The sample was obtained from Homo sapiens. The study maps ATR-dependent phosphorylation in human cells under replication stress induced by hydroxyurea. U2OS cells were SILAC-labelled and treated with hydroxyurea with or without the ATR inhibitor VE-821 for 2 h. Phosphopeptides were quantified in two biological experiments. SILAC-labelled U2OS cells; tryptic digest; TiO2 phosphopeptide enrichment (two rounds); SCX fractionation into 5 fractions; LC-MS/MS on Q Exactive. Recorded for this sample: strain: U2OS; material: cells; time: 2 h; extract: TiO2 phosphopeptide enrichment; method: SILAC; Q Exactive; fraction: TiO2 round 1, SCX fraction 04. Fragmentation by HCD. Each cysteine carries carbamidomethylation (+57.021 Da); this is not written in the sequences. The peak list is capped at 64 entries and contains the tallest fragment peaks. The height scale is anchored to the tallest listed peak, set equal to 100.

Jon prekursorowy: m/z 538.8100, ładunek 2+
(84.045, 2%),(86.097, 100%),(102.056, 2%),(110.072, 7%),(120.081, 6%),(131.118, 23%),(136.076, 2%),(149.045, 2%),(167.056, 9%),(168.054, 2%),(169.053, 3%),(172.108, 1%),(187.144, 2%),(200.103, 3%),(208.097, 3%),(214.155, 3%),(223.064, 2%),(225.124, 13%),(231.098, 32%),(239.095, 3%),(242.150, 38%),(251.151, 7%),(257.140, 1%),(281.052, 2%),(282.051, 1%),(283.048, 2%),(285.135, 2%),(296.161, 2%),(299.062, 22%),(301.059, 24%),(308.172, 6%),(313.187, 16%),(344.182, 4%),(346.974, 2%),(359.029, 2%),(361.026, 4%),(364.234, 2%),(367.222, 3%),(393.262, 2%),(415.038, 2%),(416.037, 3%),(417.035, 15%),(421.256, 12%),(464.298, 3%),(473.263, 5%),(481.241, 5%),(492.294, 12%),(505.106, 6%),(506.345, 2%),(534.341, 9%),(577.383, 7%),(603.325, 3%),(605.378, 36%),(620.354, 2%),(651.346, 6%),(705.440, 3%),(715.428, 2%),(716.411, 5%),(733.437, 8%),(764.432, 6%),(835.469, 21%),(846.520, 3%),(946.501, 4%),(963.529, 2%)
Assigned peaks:
231.098,y2+
344.182,y3+
481.241,y4+
651.346,y6+
764.432,y7+
835.469,y8+
963.529,y9+
242.150,b2+
313.187,b3+
733.437,b7+
367.222,b7++
846.520,b8+
946.501,y9-NH3+
473.263,y9-H2O++
225.124,b2-NH3+
296.161,b3-NH3+
715.428,b7-H2O+
716.411,b7-NH3+
214.155,a2+
705.440,a7+
172.108,internal QA-CO
200.103,internal QA
251.151,internal LH
308.172,internal GLH
364.234,internal LHL
421.256,internal LGLH
84.045,imm. Q-NH3
86.097,imm. L/I
110.072,imm. H
Proposed sequence: IQALGLHLPD, probability 99%
Calculated mass: 1075.6026 Da
Explained intensity: 59%
Bond coverage: 7 of 9
Organism: Homo sapiens
Precursor neutral mass: 1075.605 Da
Order not fixed by the main ion series: G5-L6, P9-D10